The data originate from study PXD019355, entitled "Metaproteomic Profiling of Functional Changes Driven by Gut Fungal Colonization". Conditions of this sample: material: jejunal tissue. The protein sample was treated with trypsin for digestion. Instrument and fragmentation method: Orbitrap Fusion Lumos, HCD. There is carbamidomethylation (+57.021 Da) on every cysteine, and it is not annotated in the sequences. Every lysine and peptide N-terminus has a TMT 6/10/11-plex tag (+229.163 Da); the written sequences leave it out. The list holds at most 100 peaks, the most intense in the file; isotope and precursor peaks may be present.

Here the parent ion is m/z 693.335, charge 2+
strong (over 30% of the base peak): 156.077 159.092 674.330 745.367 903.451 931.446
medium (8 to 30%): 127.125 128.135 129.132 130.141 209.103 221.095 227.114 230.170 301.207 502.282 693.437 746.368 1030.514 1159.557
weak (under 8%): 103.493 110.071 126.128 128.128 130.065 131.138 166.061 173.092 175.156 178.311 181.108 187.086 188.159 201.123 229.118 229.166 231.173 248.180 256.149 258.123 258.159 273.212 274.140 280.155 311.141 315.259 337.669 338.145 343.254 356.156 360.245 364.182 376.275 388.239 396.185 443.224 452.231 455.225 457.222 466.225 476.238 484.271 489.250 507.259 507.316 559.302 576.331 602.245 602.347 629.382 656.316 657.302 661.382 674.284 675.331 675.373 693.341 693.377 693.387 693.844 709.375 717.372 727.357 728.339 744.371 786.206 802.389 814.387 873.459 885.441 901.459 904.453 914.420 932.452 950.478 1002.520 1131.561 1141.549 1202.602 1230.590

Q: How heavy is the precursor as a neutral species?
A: Evaluating 2 × (m/z − 1.00728) gives 1384.655 Da.

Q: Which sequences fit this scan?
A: {"ASNGDAWVEAH": "99%"}

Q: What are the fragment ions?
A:
H immonium	110.07
tag reporter	126.13
tag reporter	127.13
tag reporter	128.13
tag reporter	128.14
tag reporter	129.13
tag reporter	130.14
tag reporter	131.14
y1	156.08
W immonium	159.09
int VE-CO	201.12
y2-H2O	209.10
y2	227.11
int VE	229.12
whole tag	230.17
whole tag isotope	231.17
int AW	258.12
a1	273.21
b1	301.21
y3-H2O	338.15
y3	356.16
a2	360.25
b2	388.24
y4	455.23
b3-H2O	484.27
b3	502.28
b4	559.30
b5-H2O	656.32
b5-NH3	657.30
b5	674.33
b5 isotope	675.33
a6	717.37
b6-H2O	727.36
b6-NH3	728.34
b6	745.37
b6 isotope	746.37
a7	903.45
a7 isotope	904.45
b7-NH3	914.42
b7	931.45
b7 isotope	932.45
a8	1002.52
b8	1030.51
a9	1131.56
b9-H2O	1141.55
b9	1159.56
a10	1202.60
b10	1230.59

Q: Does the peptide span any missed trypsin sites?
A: There are none.